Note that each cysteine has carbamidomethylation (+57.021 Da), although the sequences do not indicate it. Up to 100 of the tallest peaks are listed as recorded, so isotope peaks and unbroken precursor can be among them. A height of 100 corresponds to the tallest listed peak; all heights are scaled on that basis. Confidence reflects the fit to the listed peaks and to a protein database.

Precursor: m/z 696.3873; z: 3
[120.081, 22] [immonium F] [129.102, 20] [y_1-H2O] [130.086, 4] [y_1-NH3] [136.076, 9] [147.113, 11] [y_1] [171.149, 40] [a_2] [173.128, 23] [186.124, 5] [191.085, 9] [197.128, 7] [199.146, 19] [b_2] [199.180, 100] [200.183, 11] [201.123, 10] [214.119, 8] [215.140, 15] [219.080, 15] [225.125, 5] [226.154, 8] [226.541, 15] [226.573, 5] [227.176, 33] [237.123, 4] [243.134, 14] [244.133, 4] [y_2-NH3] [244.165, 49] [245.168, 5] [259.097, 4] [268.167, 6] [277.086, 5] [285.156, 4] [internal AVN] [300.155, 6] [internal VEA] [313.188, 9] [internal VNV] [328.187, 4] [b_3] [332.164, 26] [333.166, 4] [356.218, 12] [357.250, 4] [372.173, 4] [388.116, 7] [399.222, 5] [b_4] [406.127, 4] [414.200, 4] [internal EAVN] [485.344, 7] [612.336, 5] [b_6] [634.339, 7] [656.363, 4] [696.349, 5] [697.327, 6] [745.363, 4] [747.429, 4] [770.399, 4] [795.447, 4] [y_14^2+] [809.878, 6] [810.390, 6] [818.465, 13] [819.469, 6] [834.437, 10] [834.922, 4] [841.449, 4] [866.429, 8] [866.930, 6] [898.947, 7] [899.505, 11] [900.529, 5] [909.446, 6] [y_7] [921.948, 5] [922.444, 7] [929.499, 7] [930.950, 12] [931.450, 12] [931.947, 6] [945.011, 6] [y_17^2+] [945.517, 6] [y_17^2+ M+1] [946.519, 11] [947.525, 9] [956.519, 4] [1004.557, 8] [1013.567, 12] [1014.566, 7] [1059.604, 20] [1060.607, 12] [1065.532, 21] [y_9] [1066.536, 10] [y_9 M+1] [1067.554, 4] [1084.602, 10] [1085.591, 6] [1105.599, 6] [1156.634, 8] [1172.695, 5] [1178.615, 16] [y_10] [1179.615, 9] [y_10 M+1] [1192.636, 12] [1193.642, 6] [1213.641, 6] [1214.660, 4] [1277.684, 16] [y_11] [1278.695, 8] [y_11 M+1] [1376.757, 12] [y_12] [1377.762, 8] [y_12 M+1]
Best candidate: VVEAVNVVVIGVSEREFNK, confident, 99%
Chemical formula: C93H155N25O29
Calculated mass: 2086.1423 Da
Mass error: -1.0 ppm
Explained intensity: 27%
Bonds covered: 11 of 18
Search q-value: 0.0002
Source protein: Asp23/Gls24 family envelope stress response protein (Ferpe_0333, H9UAD1)
Location: 85-103
Taxon: Fervidobacterium pennivorans
Residues whose order the peaks leave open: G11-V12, S13-N18
Likely interfering peptide: M[Oxidation]AILQALSEGITK [z=2] - b_2 219.080, b_3 332.164, y_6 634.339, y_7 747.429, y_8 818.465, y_9 946.519, y_10 1059.604, y_11 1172.695

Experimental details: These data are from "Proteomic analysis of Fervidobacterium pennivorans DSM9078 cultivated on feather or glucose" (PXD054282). Species sampled: Fervidobacterium pennivorans DSM 9078. The sample: strain: DSM 9078; genome: CP003260. Digestion of the proteins employed trypsin. MS/MS acquired on Orbitrap Exploris 480.